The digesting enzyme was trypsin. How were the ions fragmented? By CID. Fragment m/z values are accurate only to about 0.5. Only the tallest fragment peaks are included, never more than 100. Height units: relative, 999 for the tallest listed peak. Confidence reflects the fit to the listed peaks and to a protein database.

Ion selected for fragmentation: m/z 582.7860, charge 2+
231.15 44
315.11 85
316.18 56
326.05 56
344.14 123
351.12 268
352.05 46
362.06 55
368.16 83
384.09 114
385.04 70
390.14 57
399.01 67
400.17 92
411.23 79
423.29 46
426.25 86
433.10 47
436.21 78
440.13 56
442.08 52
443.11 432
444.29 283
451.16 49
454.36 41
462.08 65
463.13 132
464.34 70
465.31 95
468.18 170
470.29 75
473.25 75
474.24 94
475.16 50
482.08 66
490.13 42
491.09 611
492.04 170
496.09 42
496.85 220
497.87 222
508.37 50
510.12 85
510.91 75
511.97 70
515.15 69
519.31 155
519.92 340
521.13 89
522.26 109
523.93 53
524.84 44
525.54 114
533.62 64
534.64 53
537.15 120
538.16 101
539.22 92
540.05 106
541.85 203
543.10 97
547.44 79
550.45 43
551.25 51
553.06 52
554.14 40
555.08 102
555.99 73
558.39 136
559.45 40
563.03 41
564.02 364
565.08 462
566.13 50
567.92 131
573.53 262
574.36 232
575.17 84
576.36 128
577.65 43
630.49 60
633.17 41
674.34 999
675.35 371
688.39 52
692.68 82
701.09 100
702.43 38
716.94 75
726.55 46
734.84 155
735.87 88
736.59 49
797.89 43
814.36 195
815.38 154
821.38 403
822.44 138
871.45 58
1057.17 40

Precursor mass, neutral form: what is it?
1163.557 Da, calculated as (m/z − 1.00728) × 2.

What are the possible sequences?
DDIM(ox)PLLGM(ox)K
Match confidence: firm, 99%

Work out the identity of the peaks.
674.34 (y(6)), 491.09 (b(4)), 821.38 (y(7)), 675.35 (y(6) iso1), 351.12 (y(3)), 814.36 (b(7)), 492.04 (b(4) iso1), 822.44 (y(7) iso1), 463.13 (a(4)), 344.14 (b(3)), 871.45 (b(8)), 326.05 (b(3)-H2O), 352.05 (y(3) iso1), 231.15 (b(2))

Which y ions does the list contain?
y3, y6 and y7.

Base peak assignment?
Ion y(6) is the peak at m/z 674.34: the last 6 residues (PLLGMK), charge 1+.

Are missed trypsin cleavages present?
Missed sites: 0.

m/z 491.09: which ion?
mz=491.09; ion=b(4); description=the first 4 residues (DDIM), charge 1+